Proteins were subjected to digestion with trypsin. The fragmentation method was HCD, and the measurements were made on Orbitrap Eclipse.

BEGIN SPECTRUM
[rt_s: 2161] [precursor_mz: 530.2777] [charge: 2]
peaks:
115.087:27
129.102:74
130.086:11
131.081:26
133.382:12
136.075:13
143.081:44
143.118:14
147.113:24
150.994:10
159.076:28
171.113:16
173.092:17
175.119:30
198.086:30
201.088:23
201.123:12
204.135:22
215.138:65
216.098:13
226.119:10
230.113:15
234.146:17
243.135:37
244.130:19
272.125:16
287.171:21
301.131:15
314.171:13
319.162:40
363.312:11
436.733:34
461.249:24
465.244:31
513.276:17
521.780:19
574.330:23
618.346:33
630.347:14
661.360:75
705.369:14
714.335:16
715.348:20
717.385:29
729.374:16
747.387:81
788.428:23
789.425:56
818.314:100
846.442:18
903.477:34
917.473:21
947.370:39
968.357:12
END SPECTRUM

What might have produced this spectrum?
AAEASNLEVR
Match confidence: probable, 90%

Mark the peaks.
{"143.081": "b2+", "175.119": "y1+", "717.385": "y6+", "115.087": "a2+", "788.428": "y7+", "917.473": "y8+", "244.130": "a3+", "272.125": "b3+", "630.347": "y5+"}
Probably mixed in: ASGVEGTDVVK [z=2] - y1+ 147.113, b2+ 159.076, b3+ 216.098, y6+ 618.346, y7+ 747.387, y9+ 903.477